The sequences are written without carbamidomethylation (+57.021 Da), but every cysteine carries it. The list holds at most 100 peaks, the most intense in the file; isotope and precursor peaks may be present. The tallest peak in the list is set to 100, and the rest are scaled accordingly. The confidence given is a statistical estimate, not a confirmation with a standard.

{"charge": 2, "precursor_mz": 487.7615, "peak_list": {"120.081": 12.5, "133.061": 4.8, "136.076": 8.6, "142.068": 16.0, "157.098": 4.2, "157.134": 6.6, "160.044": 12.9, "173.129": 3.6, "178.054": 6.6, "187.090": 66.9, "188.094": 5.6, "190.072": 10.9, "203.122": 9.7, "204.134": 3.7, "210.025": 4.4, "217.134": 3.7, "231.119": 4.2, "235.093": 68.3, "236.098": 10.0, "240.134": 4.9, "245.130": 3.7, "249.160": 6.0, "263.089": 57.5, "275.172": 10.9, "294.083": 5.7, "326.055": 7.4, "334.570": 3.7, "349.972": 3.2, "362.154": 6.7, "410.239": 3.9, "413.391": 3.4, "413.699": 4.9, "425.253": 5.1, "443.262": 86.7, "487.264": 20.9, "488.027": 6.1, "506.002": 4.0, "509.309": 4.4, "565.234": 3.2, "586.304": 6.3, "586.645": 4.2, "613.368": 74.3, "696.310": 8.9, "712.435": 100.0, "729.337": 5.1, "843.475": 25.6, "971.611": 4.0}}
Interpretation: MMVGLPAAGK
Probability: 99%
Modifications: none
Chemical formula: C42H75N11O11S2
Theoretical neutral mass: 973.5089 Da
Precursor mass error: -0.5 ppm
Share of listed intensity explained: 61%
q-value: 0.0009
Source protein: Heterogeneous nuclear ribonucleoprotein U-like protein 1 (HNRNPUL1, Q9BUJ2)
Position in protein: 425-434
Peptide ends: one end was not made by the enzyme
Interpreted peaks: 157.098 -> int. VG, 204.134 -> y2, 235.093 -> a2, 236.098 -> a2 iso1, 240.134 -> int. PAA, 263.089 -> b2, 275.172 -> y3, 362.154 -> b3, 443.262 -> y5, 613.368 -> y7, 712.435 -> y8, 843.475 -> y9

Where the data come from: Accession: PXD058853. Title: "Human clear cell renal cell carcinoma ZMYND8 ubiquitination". The sample is from Homo sapiens. Sample details: strain: HEK293T; material: cell lysate immunoprecipitate; genotype: overexpression of tagged ZMYND8, ubiquitin and SPOP. The enzyme used for digestion was trypsin. These spectra were measured on LTQ Orbitrap Elite. Fragment peaks have been charge-reduced to 1+ wherever their charge could be determined.